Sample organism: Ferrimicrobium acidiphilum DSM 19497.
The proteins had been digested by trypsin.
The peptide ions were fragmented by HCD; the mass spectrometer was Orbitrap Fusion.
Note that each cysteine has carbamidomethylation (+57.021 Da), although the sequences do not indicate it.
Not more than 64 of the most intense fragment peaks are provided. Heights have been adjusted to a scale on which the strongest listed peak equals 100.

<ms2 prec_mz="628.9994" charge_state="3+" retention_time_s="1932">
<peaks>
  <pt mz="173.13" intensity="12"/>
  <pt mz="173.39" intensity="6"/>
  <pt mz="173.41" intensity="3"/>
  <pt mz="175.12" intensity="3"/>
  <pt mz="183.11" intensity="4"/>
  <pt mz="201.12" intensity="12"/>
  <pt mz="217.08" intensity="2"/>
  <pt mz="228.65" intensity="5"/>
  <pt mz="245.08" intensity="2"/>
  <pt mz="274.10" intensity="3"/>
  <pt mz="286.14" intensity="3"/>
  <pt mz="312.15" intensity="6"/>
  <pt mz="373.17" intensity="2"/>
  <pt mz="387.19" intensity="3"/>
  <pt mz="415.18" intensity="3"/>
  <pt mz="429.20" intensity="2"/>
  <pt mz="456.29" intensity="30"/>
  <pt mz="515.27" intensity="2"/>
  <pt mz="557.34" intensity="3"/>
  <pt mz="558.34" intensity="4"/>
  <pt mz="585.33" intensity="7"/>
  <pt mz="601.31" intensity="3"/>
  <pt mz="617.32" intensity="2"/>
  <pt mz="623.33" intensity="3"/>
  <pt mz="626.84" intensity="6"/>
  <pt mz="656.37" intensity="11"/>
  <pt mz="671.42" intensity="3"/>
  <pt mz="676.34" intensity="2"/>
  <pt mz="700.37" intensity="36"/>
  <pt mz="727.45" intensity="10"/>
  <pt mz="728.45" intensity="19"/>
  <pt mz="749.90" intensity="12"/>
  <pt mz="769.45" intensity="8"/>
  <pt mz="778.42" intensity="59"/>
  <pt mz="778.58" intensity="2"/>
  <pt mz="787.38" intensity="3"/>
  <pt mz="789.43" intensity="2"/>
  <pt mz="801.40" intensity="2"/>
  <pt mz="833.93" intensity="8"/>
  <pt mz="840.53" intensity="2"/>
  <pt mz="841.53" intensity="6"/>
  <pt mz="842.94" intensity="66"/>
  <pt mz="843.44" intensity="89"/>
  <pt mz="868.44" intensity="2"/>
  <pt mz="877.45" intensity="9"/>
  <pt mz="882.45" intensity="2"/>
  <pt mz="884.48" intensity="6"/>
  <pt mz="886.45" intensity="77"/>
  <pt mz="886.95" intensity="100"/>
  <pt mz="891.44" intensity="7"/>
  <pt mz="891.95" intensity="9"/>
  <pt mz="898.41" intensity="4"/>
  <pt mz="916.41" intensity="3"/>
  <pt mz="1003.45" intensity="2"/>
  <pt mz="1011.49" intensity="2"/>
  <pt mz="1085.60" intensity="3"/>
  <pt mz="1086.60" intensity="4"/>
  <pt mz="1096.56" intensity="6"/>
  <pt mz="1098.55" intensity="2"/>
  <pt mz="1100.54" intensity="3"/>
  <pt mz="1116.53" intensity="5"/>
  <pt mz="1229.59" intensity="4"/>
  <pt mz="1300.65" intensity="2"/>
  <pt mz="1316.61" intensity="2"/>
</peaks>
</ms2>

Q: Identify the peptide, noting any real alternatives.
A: LSEGVFRPDDLAEPIAR 99%

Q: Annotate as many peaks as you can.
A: 173.13 [a2]; 175.12 [y1]; 183.11 [b2-H2O]; 201.12 [b2]; 217.08 [SE internal]; 228.65 [y4++]; 274.10 [SEG internal]; 286.14 [EGV internal]; 312.15 [b3-H2O]; 373.17 [SEGV internal]; 387.19 [b4]; 415.18 [DDLA internal]; 429.20 [DLAE internal]; 456.29 [y4]; 585.33 [y5]; 623.33 [parent-NH3+++]; 626.84 [y11++]; 656.37 [y6]; 700.37 [y12++]; 749.90 [y13++]; 769.45 [y7]; 778.42 [y14++]; 789.43 [b7]; 833.93 [y15-H2O++]; 842.94 [y15++]; 843.44 [y15++ iso1]; 877.45 [y16-H2O++]; 884.48 [y8]; 886.45 [y16++]; 886.95 [y16++ iso1]; 1096.56 [y10]; 1116.53 [b10]; 1300.65 [b12]

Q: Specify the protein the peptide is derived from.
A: Putative gamma-glutamyltransferase YwrD (ywrD, A0A0D8FZ09), residues 220 to 236.

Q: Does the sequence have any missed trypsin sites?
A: No site was missed.

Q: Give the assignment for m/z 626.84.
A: For m/z 626.84, the assignment is y11++: the last 11 residues (RPDDLAEPIAR), charge 2+.